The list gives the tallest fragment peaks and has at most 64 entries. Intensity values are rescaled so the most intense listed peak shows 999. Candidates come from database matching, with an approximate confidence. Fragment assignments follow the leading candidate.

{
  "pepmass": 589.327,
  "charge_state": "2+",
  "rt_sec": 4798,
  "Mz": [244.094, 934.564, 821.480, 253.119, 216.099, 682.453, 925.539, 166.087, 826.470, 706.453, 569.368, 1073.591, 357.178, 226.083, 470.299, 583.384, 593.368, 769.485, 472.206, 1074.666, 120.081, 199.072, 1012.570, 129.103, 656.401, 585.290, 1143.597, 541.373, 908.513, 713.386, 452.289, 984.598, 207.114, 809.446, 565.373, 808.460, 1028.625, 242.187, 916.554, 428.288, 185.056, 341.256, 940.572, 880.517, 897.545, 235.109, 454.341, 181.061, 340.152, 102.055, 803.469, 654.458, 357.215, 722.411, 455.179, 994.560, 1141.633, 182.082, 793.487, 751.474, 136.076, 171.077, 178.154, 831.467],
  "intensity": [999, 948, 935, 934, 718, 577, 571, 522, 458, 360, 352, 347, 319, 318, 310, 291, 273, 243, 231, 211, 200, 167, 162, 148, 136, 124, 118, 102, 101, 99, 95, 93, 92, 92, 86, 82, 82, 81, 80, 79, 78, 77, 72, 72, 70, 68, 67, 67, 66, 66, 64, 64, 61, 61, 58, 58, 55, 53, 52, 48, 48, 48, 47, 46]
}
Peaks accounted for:
166.087  y1 +F
253.119  y2 +S
593.368  y5 +KLV
706.453  y6 +L
821.480  y7 +D
934.564  y8 +L
244.094  b2 +NE
357.178  b3 +L
472.206  b4 +D
585.290  b5 +L
713.386  b6 +K
826.470  b7 +L
925.539  b8 +V
1012.570  b9 +S
235.109  y2-H2O
803.469  y7-H2O
916.554  y8-H2O
226.083  b2-H2O
340.152  b3-NH3
455.179  b4-NH3
808.460  b7-H2O
809.446  b7-NH3
908.513  b8-NH3
994.560  b9-H2O
216.099  a2
897.545  a8
242.187  int. LK
341.256  int. KLV
357.215  int. DLK
428.288  int. KLVS
454.341  int. LKLV
470.299  int. LDLK
102.055  immonium E
120.081  immonium F
Peptide call: NELDLKLVSF
Probability: 99%
Chemical formula: C54H88N12O17
Monoisotopic mass: 1176.6390 Da
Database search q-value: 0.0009
Source protein: Golgi SNAP receptor complex member 1 (GOSR1, O95249)
Position in protein: 21-30
Organism: Homo sapiens
Observed mass: 1176.639 Da
Stretches of unproven order: N1-E2

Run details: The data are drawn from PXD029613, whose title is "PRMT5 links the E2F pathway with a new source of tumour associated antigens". Sampled organism(s): Homo sapiens. Sample details: strain: HCT116; material: colon cancer cells. Enzyme: none (no digestion step). Instrument = Orbitrap Fusion Lumos.